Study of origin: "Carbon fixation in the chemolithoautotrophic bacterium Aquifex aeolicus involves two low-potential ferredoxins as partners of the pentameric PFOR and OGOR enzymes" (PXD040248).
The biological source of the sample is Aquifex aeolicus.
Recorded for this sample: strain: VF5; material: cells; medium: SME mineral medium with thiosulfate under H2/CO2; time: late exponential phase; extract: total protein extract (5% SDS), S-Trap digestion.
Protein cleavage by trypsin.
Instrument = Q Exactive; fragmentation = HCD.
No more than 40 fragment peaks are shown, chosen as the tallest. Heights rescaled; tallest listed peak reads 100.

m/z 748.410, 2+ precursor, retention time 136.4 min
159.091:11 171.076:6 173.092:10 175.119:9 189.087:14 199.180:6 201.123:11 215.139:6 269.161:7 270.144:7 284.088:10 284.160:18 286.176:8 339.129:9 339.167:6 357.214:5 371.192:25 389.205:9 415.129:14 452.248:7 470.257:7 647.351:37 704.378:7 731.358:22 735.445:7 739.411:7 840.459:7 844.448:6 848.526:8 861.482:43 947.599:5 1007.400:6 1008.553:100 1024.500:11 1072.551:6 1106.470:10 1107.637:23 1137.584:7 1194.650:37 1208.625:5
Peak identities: 1008.55 y8 | 861.48 y7 | 647.35 y5 | 1194.65 y10 | 371.19 b4-18 | 284.16 b3-18 | 189.09 b2 | 201.12 SL internal | 389.21 b4 | 175.12 y1 | 739.41 p-18(2+) | 470.26 b5-18 | 171.08 b2-18 | 844.45 y7-17 | 215.14 LT internal
Peptide call: TSLSVFLTPEFVR
Reliability: almost certain
Elemental formula: C70H110N16O20; Calculated mass: 1494.8082 Da; Backbone bonds with an ion: 7 of 12; Protein match: Uncharacterized protein aq_2144 (aq_2144, O67900); Residues: 25-37; Precursor neutral mass: 1494.805 Da; Order not shown by the fragments: T1-S2, L7-T8, P9-V12